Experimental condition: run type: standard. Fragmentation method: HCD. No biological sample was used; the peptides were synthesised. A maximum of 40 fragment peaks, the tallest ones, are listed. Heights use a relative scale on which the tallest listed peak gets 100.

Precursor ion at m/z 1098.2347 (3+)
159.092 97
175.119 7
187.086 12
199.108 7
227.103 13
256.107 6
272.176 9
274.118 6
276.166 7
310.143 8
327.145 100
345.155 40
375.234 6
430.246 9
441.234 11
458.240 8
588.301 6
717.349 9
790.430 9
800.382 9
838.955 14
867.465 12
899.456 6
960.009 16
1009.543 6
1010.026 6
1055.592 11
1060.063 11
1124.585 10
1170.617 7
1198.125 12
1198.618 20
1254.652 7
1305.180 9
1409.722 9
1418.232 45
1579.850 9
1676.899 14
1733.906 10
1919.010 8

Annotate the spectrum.
175.119 y_1 +R | 276.166 y_2 +T | 375.234 y_3 +V | 1055.592 y_8 | 1170.617 y_9 +D | 1579.850 y_13 | 790.430 y_13++ | 1676.899 y_14 +P | 838.955 y_14++ | 1733.906 y_15 +G | 867.465 y_15++ | 1919.010 y_17 +GQ | 960.009 y_17++ | 1009.543 y_18++ +V | 1060.063 y_19++ +T | 1124.585 y_20++ +E | 1198.125 y_21++ +F | 1254.652 y_22++ +L | 1305.180 y_23++ +T | 1418.232 y_25++ +PE | 345.155 b_3 +ASW | 458.240 b_4 +L | 1409.722 y_25-NH3++ | 327.145 b_3-H2O | 430.246 a_4 | 199.108 int(PE-CO) | 227.103 int(PE) | 256.107 int(SW-H2O) | 274.118 int(SW) | 441.234 int(LPET) | 588.301 int(PETLF) | 717.349 int(PETLFE) | 159.092 imm(W) | 1198.618 y_21++ isotope

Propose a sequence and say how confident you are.
ASWLPETLFETVGQGPPPSKDYYQLLVTR
Assignment confidence: almost certain, 99%

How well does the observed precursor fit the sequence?
By calculation the m/z is 1098.2345, which means an error of +0.2 ppm.

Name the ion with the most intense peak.
m/z 327.145 corresponds to b_3-H2O, i.e. the first 3 residues (ASW), charge 1+ after loss of water.

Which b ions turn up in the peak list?
b3 and b4.

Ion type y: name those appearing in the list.
y1, y2, y3, y8, y9, y13, y14, y15, y17, y18, y19, y20, y21, y22, y23 and y25.